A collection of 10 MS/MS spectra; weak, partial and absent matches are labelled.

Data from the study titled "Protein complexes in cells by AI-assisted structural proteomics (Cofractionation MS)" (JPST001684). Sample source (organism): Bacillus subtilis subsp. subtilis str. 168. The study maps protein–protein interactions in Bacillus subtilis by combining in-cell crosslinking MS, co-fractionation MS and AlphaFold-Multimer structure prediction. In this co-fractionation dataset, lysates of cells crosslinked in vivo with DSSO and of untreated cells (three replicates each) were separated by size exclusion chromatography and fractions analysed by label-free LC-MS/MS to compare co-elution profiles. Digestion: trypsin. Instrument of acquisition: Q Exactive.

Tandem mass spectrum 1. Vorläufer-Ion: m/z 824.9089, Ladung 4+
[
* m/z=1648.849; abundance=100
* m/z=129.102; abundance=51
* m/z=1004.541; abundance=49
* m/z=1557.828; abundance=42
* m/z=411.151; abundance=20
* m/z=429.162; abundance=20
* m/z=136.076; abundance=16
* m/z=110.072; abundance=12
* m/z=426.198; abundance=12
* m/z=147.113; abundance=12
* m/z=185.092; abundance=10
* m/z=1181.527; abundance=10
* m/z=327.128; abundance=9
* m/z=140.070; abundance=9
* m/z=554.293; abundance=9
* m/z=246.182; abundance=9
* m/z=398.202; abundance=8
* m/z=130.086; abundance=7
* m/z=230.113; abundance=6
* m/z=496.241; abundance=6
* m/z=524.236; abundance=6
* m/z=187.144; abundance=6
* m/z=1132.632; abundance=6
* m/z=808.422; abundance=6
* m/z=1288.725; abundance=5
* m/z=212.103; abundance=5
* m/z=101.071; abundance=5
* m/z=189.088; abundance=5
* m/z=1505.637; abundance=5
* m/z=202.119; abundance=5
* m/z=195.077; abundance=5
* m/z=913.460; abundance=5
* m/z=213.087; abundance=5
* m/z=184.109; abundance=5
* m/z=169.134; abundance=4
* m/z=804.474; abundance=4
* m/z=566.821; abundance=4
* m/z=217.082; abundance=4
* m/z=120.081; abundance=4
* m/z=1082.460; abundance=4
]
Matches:
1. QTDTIYFTSHMDTVVPGN(deam)GVKPVVENGYVK - fairly confident
Share of listed intensity explained: 61%; Backbone bonds with an ion: 9 of 29; Protein: Uncharacterized protein YqjE (yqjE, P54542); Position in protein: 67-96; Taxon: Bacillus subtilis; Stretches of unproven order: Q1-T2, D3-I5, Y6-V15, P16-N18, G19-V20, P22-V23, V24-Y28
Peak annotations: a1 at 101.071; immonium H at 110.072; immonium F at 120.081; y1-H2O at 129.102; y1-NH3 at 130.086; immonium Y at 136.076; y1 at 147.113; int. TS at 189.088; a2 at 202.119; b2-H2O at 212.103; b2-NH3 at 213.087; int. TD at 217.082; b2 at 230.113; y2 at 246.182; b3-H2O at 327.128; int. PGN(deam)GV at 426.198; b4-NH3 at 429.162; int. PGN(deam)GVK at 554.293; y10^2 at 566.821; y7 at 808.422; y25^3 at 913.460; y9 at 1004.541; y10 at 1132.632; y12 at 1288.725; y15 at 1557.828

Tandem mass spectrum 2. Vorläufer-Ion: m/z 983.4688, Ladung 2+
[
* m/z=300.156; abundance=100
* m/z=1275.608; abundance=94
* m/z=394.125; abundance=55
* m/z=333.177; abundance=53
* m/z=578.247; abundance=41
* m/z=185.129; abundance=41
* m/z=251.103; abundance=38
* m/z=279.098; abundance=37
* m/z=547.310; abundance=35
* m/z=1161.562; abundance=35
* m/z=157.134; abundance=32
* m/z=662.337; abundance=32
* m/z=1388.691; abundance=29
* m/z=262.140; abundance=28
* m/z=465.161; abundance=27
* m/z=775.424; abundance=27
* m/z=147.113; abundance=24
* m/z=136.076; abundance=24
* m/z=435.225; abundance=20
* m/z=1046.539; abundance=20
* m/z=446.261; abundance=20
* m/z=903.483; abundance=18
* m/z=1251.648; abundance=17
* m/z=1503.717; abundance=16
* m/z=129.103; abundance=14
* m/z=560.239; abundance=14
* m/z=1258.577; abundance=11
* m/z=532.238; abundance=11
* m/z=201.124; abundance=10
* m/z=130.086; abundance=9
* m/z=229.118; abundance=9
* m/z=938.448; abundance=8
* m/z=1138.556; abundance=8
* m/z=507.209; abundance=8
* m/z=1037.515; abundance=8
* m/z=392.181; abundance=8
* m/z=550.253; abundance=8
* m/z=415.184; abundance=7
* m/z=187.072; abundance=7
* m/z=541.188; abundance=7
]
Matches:
1. LADYDINDE(me)QLDTIADK - fairly confident
Share of listed intensity explained: 92%; Backbone bonds with an ion: 15 of 16; Protein: Probable NADH-dependent butanol dehydrogenase 1 (yugJ, O05239); Position in protein: 345-361; Taxon: Bacillus subtilis; Stretches of unproven order: L1-A2
Peak annotations: y1-H2O at 129.103; y1-NH3 at 130.086; immonium Y at 136.076; y1 at 147.113; a2 at 157.134; b2 at 185.129; int. AD at 187.072; int. DI-CO at 201.124; int. DI at 229.118; int. DY-CO at 251.103; y2 at 262.140; int. DY at 279.098; b3 at 300.156; y3 at 333.177; int. YDI at 392.181; int. DYD at 394.125; y4 at 446.261; int. ADYD at 465.161; int. DYDI at 507.209; y5 at 547.310; a5 at 550.253; b5-H2O at 560.239; b5 at 578.247; y6 at 662.337; y7 at 775.424; y8 at 903.483; y9 at 1046.539; y10 at 1161.562; y11-NH3 at 1258.577; y11 at 1275.608; y12 at 1388.691; y13 at 1503.717

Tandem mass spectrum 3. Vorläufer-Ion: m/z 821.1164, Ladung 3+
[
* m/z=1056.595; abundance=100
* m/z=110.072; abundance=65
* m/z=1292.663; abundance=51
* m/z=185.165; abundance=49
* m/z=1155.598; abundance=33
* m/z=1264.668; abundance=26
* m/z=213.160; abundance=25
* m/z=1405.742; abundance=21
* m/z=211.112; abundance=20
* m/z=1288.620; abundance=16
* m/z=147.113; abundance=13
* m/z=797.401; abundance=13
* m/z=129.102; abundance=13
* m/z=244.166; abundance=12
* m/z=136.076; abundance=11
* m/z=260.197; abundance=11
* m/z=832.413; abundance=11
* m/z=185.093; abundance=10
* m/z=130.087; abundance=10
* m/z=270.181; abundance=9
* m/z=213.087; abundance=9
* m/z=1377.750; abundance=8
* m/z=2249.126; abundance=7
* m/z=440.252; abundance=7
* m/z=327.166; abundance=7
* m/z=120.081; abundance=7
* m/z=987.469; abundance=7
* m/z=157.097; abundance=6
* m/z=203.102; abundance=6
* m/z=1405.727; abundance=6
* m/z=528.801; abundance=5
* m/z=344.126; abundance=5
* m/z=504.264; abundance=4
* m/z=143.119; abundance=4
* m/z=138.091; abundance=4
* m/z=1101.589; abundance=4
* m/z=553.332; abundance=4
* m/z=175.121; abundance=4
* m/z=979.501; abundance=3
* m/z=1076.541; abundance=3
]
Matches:
1. IVVNN(deam)REISEHIPSAALIEDIK - tentative
2. IVVN(deam)NREISEHIPSAALIEDIK - doubtful
Protein: Small ribosomal subunit protein uS9 (rpsI, P21470); Position in protein: 28-49; Taxon: Bacillus subtilis
Peak annotations (top candidate): immonium H at 110.072; y1-H2O at 129.102; y1-NH3 at 130.087; y1 at 147.113; int. PS-CO at 157.097; int. PS at 185.093; a2 at 185.165; b2 at 213.160; y2 at 260.197; int. PSAA at 327.166; int. PSAAL at 440.252; y4 at 504.264; y10^2 at 528.801; int. PSAALI at 553.332; y10 at 1056.595; b10 at 1155.598; a11 at 1264.668; b11 at 1292.663; a12 at 1377.750; b12 at 1405.742

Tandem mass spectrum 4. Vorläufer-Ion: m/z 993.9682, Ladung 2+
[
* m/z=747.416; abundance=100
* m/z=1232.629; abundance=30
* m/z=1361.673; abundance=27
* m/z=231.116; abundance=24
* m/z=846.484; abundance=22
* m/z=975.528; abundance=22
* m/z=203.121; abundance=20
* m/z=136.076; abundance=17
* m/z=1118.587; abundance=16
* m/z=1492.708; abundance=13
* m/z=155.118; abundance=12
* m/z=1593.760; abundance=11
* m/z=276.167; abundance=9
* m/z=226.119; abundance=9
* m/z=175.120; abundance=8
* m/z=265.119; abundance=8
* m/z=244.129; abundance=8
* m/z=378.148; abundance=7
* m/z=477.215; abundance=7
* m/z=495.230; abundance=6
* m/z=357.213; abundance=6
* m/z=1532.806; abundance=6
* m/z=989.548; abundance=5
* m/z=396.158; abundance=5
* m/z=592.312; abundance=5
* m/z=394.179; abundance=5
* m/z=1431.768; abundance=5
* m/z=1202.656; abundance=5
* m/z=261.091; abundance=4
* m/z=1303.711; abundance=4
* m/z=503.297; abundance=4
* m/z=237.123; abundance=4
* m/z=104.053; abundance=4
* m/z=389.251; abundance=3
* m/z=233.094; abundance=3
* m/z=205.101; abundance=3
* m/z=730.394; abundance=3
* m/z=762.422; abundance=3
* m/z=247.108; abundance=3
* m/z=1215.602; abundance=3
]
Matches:
1. VMYTMENE(me)EVPFNITR - tentative
2. VMYTMENEE(me)VPFNITR - doubtful
Protein: GTPase Obg (obg, P20964); Position in protein: 347-362; Taxon: Bacillus subtilis
Peak annotations (top candidate): immonium M at 104.053; immonium Y at 136.076; y1 at 175.120; a2 at 203.121; int. TM-CO at 205.101; b2 at 231.116; int. TM at 233.094; int. YT-CO at 237.123; int. YT-H2O at 247.108; int. ME at 261.091; int. YT at 265.119; y2 at 276.167; int. MYT-H2O at 378.148; y3 at 389.251; b3 at 394.179; int. MYT at 396.158; b4-H2O at 477.215; b4 at 495.230; y4 at 503.297; y6-NH3 at 730.394; y6 at 747.416; y7 at 846.484; y8 at 975.528; y9 at 1118.587; y10-NH3 at 1215.602; y10 at 1232.629; y11 at 1361.673; y12 at 1492.708; y13 at 1593.760

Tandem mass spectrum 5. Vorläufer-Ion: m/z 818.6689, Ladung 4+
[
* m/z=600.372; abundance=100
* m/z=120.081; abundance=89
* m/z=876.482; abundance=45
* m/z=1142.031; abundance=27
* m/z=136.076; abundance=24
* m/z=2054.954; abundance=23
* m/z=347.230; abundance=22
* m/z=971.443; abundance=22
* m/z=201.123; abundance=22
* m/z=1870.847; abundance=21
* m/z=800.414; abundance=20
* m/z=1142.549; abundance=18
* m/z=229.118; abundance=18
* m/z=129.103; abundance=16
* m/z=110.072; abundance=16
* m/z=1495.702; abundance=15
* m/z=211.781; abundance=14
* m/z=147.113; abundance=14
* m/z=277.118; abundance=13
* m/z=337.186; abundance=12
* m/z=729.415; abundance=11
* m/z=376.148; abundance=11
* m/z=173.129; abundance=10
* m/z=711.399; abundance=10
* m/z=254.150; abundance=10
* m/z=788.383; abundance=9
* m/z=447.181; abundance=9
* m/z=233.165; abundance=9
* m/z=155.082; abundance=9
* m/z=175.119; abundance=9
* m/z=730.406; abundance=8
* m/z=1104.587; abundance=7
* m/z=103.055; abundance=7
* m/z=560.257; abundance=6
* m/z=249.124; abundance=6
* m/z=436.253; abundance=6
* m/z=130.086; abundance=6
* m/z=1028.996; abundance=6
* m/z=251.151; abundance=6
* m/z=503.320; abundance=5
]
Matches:
1. RFITYWGYQE(me)HPYDALLDLFEPGVTVK - doubtful
2. R(me)FITYWGYQEHPYDALLDLFEPGVTVK - doubtful
Peak annotations (top candidate): immonium H at 110.072; immonium F at 120.081; y1-H2O at 129.103; y1-NH3 at 130.086; immonium Y at 136.076; y1 at 147.113; int. PG at 155.082; int. VT-CO at 173.129; int. VT at 201.123; int. LD at 229.118; int. FE-CO at 249.124; int. PGV at 254.150; int. FE at 277.118; y3 at 347.230; int. PYD at 376.148; y5 at 503.320; y6 at 600.372; y7-H2O at 711.399; y7 at 729.415; b12-NH3^2 at 788.383; y8 at 876.482; b15^2 at 971.443; y10 at 1104.587; b18^2 at 1142.031; b11 at 1495.702; b14 at 1870.847; b16 at 2054.954

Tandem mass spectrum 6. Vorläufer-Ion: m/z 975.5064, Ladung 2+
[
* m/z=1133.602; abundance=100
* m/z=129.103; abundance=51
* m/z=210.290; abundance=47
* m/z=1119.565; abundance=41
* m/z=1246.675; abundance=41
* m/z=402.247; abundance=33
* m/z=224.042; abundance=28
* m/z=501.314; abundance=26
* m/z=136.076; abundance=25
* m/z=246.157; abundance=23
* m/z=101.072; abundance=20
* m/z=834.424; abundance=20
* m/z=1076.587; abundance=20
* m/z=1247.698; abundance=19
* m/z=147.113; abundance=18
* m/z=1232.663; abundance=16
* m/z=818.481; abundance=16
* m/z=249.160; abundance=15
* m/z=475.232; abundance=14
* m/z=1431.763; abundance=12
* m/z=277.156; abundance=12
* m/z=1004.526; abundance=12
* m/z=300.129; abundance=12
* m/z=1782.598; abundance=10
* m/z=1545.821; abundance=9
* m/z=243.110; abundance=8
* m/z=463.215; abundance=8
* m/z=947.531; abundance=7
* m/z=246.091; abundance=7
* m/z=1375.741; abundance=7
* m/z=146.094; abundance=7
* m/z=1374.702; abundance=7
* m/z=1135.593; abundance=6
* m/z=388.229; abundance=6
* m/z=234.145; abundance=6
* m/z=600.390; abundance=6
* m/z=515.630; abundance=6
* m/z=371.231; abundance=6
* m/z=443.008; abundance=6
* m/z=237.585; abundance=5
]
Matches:
1. LYQNGQIGEEFAVVGVGR(me) - fairly confident
Share of listed intensity explained: 52%; Backbone bonds with an ion: 12 of 17; Protein: Glucose-6-phosphate 1-dehydrogenase (zwf, P54547); Position in protein: 32-49; Taxon: Bacillus subtilis; Stretches of unproven order: L1-Y2, G5-Q6, F11-A12, G15-V16, G17-R18
Peak annotations: immonium Q at 101.072; immonium Y at 136.076; int. QN at 243.110; y2 at 246.157; a2 at 249.160; b2 at 277.156; int. QNG at 300.129; y4 at 402.247; y5 at 501.314; y6 at 600.390; y8 at 818.481; y9 at 947.531; y10 at 1076.587; y11 at 1133.602; y12 at 1246.675; y14 at 1431.763; y15 at 1545.821

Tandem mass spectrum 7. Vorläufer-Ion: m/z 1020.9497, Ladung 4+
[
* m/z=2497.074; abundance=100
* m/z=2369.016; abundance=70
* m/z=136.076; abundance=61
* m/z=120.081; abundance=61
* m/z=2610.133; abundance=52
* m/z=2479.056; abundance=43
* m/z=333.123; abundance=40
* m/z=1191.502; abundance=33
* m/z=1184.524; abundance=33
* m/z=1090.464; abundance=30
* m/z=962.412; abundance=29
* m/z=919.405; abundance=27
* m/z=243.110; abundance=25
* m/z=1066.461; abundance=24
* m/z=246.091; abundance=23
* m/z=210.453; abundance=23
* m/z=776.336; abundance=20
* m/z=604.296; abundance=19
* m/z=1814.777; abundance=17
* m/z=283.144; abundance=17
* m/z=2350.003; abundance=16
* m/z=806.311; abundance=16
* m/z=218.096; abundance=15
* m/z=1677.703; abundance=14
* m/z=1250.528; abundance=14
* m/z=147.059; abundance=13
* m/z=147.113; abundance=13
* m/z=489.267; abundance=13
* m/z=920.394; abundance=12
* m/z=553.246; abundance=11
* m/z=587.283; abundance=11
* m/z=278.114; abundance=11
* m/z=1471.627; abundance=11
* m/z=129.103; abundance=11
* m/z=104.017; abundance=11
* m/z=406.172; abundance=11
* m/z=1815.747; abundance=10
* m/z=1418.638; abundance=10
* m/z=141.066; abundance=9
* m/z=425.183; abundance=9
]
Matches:
1. C[+71.0371]ASPNDFIFYNQLEGGN[-17.0265]GSVVHSGDNLTGAGEGDDENVK - doubtful
Peak annotations: immonium F at 120.081; y1-H2O at 129.103; immonium Y at 136.076; a1 at 147.059; y1 at 147.113; a2 at 218.096; int. NQ at 243.110; b2 at 246.091; int. YN at 278.114; b3 at 333.123; int. YNQ at 406.172; int. FYN at 425.183; y4 at 489.267; int. PNDFI at 587.283; y5 at 604.296; y7 at 776.336; b7 at 806.311; b8 at 919.405; y9 at 962.412; b9 at 1066.461; y11 at 1090.464; y25^2 at 1184.524; y12 at 1191.502; y14 at 1418.638; b12 at 1471.627; y17 at 1677.703; y18 at 1814.777; y25-H2O at 2350.003; y26-H2O at 2479.056; y26 at 2497.074; y27 at 2610.133

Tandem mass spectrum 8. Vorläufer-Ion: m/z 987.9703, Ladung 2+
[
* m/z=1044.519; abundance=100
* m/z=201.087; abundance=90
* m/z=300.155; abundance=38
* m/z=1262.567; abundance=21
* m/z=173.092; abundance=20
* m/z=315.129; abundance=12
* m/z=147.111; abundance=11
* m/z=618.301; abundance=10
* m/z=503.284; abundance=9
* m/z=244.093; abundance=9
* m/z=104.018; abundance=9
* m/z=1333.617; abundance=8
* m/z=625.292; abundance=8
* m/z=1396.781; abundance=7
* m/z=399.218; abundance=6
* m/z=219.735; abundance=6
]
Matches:
1. GE(me)VVNEAAM(ox)PDLTDDQLK - tentative
Peak annotations: y1 at 147.111; a2 at 173.092; b2 at 201.087; int. NE at 244.093; b3 at 300.155; int. NEA at 315.129; b4 at 399.218; y4 at 503.284; y5 at 618.301; b6-NH3 at 625.292; y9 at 1044.519; y11 at 1262.567; y12 at 1333.617

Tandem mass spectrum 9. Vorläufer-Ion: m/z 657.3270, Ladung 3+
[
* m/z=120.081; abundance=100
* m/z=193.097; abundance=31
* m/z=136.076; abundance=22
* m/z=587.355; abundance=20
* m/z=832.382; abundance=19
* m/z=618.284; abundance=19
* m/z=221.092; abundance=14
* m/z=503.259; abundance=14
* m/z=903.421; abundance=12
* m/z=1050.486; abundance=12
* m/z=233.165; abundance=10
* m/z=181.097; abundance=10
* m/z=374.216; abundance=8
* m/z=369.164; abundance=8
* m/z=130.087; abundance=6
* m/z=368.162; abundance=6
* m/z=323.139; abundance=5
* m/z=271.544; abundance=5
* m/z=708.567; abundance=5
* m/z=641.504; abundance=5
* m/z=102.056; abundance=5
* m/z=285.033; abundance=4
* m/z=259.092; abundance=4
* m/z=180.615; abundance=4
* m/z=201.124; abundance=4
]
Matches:
1. GYFIQPTIFADVDE(me)NAR - tentative
2. GYFIQPTIFADVDENAR(me) - tentative
Protein: 1-pyrroline-5-carboxylate dehydrogenase (rocA, P39634); Position in protein: 395-411; Taxon: Bacillus subtilis
Peak annotations (top candidate): immonium F at 120.081; immonium Y at 136.076; a2 at 193.097; b2 at 221.092; int. DE(me) at 259.092; b3 at 368.162; y4 at 503.259; y5 at 618.284; y7 at 832.382; y8 at 903.421; y9 at 1050.486

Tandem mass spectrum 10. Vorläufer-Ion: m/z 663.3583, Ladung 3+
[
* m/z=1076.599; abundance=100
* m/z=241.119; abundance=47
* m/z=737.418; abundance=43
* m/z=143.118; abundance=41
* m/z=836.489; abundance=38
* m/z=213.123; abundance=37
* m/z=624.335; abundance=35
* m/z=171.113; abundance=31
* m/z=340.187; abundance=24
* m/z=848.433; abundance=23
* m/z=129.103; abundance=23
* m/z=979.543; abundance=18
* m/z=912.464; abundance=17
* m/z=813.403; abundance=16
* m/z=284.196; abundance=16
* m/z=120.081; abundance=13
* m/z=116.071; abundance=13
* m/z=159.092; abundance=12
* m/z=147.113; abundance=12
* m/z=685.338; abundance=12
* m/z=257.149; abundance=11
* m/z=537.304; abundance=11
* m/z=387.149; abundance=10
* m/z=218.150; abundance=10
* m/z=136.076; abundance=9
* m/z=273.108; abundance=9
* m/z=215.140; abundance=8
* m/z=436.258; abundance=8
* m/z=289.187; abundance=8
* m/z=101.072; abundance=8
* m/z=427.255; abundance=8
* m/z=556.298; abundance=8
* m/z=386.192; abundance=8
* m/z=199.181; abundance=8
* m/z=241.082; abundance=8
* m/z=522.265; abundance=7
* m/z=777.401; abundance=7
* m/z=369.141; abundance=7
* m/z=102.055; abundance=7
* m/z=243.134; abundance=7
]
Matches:
1. AVLE(me)EEQVPE(me)VLSTFAAK - leaning
2. AVLEE(me)EQVPE(me)VLSTFAAK - doubtful
Protein: Glutamate--tRNA ligase (gltX, P22250); Position in protein: 400-417; Taxon: Bacillus subtilis
Peak annotations (top candidate): immonium Q at 101.072; immonium E at 102.055; immonium F at 120.081; y1-H2O at 129.103; a2 at 143.118; y1 at 147.113; b2 at 171.113; int. PE(me)-CO at 213.123; int. E(me)V-CO at 215.140; y2 at 218.150; int. PE(me) at 241.119; int. E(me)V at 243.134; int. LE(me) at 257.149; int. E(me)E at 273.108; b3 at 284.196; y3 at 289.187; int. VPE(me) at 340.187; int. EEQ-H2O at 369.141; int. LE(me)E at 386.192; int. EEQ at 387.149; b4 at 427.255; y4 at 436.258; y5 at 537.304; b5 at 556.298; y6 at 624.335; b6 at 685.338; y7 at 737.418; b7 at 813.403; y8 at 836.489; b8 at 912.464; y9 at 979.543; y10 at 1076.599